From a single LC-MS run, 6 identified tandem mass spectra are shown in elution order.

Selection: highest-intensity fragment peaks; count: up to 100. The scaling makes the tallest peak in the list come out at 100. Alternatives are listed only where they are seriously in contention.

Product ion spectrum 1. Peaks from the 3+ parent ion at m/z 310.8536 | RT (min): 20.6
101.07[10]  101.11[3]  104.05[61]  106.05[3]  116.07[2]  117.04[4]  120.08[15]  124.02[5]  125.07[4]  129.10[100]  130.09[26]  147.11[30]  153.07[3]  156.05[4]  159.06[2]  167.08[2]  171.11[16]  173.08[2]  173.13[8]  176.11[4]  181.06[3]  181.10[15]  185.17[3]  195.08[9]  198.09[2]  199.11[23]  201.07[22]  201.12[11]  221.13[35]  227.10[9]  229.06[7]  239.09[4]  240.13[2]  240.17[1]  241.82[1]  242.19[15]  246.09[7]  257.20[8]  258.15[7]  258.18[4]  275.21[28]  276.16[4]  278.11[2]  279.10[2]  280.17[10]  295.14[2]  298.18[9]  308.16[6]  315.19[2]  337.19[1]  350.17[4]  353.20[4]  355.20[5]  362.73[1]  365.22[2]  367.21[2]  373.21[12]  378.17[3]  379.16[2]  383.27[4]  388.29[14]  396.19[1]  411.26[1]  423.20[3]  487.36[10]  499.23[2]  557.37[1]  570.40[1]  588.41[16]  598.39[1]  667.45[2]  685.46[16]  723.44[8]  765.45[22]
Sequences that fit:
  MNPTVIKK, almost certain, 99%
Calculated monoisotopic mass: 929.5368 Da | Mass error: +2.3 ppm | From protein: Phospho-sugar mutase (pgcA, A0A0B7H150) | Position in protein: 64-71
Peak assignments: 129.10 [y1-H2O]; 104.05 [immonium M]; 147.11 [y1]; 275.21 [y2]; 130.09 [y1-NH3]; 685.46 [y6]; 588.41 [y5]; 388.29 [y3]; 280.17 [int(PTV-H2O)]; 487.36 [y4]; 298.18 [int(PTV)]; 257.20 [y2-H2O]; 246.09 [b2]; 229.06 [b2-NH3]; 258.18 [y2-NH3]; 101.11 [immonium K]; 667.45 [y6-H2O]; 570.40 [y5-H2O]; 411.26 [int(PTVI)]

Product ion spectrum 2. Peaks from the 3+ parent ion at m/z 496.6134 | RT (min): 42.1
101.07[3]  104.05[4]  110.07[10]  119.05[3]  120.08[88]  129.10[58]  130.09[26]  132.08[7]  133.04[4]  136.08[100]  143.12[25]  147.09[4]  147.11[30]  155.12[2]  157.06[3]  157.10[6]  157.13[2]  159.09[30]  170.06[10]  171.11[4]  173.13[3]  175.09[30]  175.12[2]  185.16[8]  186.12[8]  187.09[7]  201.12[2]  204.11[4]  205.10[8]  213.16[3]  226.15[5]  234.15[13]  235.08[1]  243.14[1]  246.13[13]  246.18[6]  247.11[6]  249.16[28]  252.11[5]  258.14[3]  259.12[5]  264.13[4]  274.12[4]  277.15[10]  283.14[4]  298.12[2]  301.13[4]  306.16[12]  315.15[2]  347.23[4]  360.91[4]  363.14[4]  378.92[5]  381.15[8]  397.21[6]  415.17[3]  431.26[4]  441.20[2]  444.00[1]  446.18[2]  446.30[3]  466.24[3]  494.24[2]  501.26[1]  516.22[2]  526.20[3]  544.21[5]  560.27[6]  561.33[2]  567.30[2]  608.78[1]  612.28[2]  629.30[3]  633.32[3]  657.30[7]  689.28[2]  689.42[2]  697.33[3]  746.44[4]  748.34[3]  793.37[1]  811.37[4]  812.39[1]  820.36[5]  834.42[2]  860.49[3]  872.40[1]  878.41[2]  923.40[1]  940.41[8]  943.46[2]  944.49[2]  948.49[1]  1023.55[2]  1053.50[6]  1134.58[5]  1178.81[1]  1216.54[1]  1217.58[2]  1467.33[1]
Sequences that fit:
  LVAAGKNPFQLDSK, almost certain, 99%
Calculated monoisotopic mass: 1486.8144 Da | Mass error: +2.7 ppm
Peak assignments: 120.08 [immonium F]; 129.10 [y1-H2O]; 147.11 [y1]; 175.09 [y3²⁺]; 130.09 [y1-NH3]; 234.15 [y2]; 185.16 [a2]; 101.07 [immonium Q]; 213.16 [b2]; 834.42 [y7]; 561.33 [b11-H2O²⁺]; 567.30 [y10²⁺]; 948.49 [y8]
Probably co-isolated: FWQYNGKDVTVK/3 at m/z 495.59, with 246.18 [y2]; 347.23 [y3]; 446.30 [y4]; 689.42 [y6]; 746.44 [y7]; 860.49 [y8]; 1023.55 [y9]

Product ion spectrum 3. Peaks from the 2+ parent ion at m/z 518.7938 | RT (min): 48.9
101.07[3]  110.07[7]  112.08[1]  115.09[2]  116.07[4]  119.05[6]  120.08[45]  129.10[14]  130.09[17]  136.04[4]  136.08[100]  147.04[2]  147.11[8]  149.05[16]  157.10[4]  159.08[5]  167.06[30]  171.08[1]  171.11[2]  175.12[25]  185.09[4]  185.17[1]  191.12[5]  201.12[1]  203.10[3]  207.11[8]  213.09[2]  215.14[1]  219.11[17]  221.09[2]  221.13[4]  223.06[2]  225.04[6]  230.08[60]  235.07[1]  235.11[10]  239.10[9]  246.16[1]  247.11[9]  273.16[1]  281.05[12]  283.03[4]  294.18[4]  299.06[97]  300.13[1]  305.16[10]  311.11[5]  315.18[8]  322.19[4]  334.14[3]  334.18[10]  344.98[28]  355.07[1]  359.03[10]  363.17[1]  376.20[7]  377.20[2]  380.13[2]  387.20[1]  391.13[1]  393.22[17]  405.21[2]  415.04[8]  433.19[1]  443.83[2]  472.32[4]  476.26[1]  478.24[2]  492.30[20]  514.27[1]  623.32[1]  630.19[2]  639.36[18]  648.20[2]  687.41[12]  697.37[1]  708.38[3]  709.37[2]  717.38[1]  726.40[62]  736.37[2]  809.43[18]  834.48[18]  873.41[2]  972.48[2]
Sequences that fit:
  TTFSQLIAR, highly likely, 90%
Calculated monoisotopic mass: 1035.5713 Da | Mass error: +1.7 ppm
Peak assignments: 120.08 [immonium F]; 175.12 [y1]; 834.48 [y7]; 687.41 [y6]; 472.32 [y4]; 185.09 [b2-H2O]; 203.10 [b2]; 101.07 [immonium Q]; 246.16 [y2]
Probably co-isolated: YM(ox)SFVAFR/2 at m/z 518.75, with 311.11 [b2]; 322.19 [y2]; 393.22 [y3]; 492.30 [y4]; 639.36 [y5]; 726.40 [y6]

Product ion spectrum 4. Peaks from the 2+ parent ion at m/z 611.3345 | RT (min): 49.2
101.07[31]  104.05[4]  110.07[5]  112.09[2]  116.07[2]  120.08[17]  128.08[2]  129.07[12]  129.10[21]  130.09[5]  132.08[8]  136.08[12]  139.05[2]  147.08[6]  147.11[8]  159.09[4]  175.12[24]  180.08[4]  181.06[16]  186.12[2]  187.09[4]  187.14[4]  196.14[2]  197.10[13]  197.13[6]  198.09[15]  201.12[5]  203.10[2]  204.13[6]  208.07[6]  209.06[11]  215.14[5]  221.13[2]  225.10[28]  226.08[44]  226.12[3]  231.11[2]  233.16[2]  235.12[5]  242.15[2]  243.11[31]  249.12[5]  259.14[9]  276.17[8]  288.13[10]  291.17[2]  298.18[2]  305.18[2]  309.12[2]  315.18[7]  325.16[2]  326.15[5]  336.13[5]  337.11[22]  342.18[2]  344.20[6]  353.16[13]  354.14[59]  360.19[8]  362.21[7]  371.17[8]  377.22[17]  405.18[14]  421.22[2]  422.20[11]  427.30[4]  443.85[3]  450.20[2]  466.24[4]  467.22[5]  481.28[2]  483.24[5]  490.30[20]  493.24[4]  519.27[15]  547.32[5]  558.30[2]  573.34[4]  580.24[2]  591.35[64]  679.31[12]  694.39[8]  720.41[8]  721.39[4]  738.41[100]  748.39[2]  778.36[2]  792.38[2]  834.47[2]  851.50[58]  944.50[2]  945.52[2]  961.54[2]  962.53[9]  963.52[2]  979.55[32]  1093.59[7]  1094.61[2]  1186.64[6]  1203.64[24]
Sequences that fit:
  QNQLFTLTTR, almost certain, 99%
Calculated monoisotopic mass: 1220.6513 Da | Mass error: +2.5 ppm | From protein: Pyruvate kinase (pyk, A0AAE6M8U2) | Position in protein: 86-95
Peak assignments: 738.41 [y6]; 591.35 [y5]; 354.14 [b3-NH3]; 851.50 [y7]; 226.08 [b2-NH3]; 979.55 [y8]; 243.11 [b2]; 225.10 [b2-H2O]; 175.12 [y1]; 490.30 [y4]; 120.08 [immonium F]; 377.22 [y3]; 353.16 [b3-H2O]; 962.53 [y8-NH3]; 259.14 [y2-NH3]; 360.19 [y3-NH3]; 276.17 [y2]; 720.41 [y6-H2O]; 371.17 [b3]; 1093.59 [y9]; 197.13 [int(TL-H2O)]; 249.12 [int(FT)]; 467.22 [b4-NH3]; 215.14 [int(TL)]; 573.34 [y5-H2O]; 466.24 [b4-H2O]; 187.14 [int(TL-CO)]; 721.39 [y6-NH3]; 231.11 [int(FT-H2O)]; 242.15 [int(QL)]; 203.10 [int(TT)]; 221.13 [int(FT-CO)]; 961.54 [y8-H2O]; 834.47 [y7-NH3]; 112.09 [immonium R-NH3]; 481.28 [y8-H2O²⁺]
Probably co-isolated: TWIDKQGNVLGEMGTGK/3 at m/z 611.98, with 147.11 [y1]; 204.13 [y2]; 288.13 [b2]; 305.18 [y3]; 362.21 [y4]; 493.24 [y5]; 679.31 [y7]

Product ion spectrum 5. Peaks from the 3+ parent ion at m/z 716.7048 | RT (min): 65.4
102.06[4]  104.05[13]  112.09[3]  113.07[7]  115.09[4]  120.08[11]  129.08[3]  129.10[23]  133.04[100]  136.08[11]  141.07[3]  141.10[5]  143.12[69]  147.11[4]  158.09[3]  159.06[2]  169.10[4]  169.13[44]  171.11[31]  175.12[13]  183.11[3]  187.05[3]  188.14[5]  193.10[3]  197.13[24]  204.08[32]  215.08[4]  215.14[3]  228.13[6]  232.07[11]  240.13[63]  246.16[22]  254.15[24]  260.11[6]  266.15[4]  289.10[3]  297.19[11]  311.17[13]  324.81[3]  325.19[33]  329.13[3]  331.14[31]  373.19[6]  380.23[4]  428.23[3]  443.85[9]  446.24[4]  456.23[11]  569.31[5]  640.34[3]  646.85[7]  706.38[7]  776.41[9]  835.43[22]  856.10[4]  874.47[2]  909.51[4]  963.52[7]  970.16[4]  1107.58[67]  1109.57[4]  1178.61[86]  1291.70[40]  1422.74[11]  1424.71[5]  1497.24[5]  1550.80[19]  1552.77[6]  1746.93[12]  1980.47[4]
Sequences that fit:
  GLC(cam)APVGAMLAGSKEFIAEAR, almost certain, 99%
Calculated monoisotopic mass: 2147.0867 Da | Mass error: +2.7 ppm
Peak assignments: 133.04 [immonium C(cam)]; 1178.61 [y11]; 143.12 [a2]; 1107.58 [y10]; 169.13 [int(PV-CO)]; 1291.70 [y12]; 325.19 [int(APVG)]; 204.08 [int(C(cam)A-CO)]; 171.11 [b2]; 331.14 [b3]; 254.15 [int(PVG)]; 197.13 [int(PV)]; 835.43 [y7]; 246.16 [y2]; 1550.80 [y15]; 104.05 [immonium M]; 175.12 [y1]; 1746.93 [y17]; 1422.74 [y13]; 456.23 [int(PVGAM)]; 120.08 [immonium F]; 232.07 [int(C(cam)A)]; 706.38 [y6]; 963.52 [y8]; 260.11 [int(GAM)]; 228.13 [int(VGA)]; 373.19 [int(GAML)]; 141.10 [int(AP-CO)]; 569.31 [int(PVGAML)]; 1424.71 [b15-H2O]; 169.10 [int(AP)]; 446.24 [y4]; 102.06 [immonium E]; 329.13 [int(C(cam)AP)]; 112.09 [immonium R-NH3]; 158.09 [y1-NH3]

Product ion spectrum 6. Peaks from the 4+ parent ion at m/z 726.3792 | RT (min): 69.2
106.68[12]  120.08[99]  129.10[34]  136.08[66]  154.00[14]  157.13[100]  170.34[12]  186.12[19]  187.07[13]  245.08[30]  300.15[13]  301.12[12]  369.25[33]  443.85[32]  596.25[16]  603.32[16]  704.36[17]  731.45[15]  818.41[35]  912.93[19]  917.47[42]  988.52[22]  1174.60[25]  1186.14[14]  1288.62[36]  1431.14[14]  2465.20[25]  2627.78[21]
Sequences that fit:
  LADEQDVIGKFTALLNGEAVNTGENRK, highly likely, 90%
Calculated monoisotopic mass: 2901.4832 Da | Mass error: +1.5 ppm | From protein: Glucose-6-phosphate isomerase (pgi, A0A0B7H033) | Position in protein: 66-92
Peak assignments: 157.13 [a2]; 120.08 [immonium F]; 917.47 [y8]; 1288.62 [y12]; 818.41 [y7]; 129.10 [y1-H2O]; 245.08 [int(DE)]; 988.52 [y9]; 186.12 [int(GK)]; 704.36 [y6]; 603.32 [y5]; 187.07 [int(AD)]; 300.15 [b3]

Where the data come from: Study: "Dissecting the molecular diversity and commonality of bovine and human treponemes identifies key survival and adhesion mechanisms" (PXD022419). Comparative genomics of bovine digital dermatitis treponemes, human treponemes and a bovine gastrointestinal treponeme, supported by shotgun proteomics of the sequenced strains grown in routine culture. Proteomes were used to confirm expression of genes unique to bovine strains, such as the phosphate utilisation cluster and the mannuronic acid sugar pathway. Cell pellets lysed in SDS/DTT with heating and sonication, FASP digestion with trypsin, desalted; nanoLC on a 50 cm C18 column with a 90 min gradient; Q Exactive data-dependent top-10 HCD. Experimental condition: material: cell pellet. The proteins had been digested by trypsin. The data come from Q Exactive.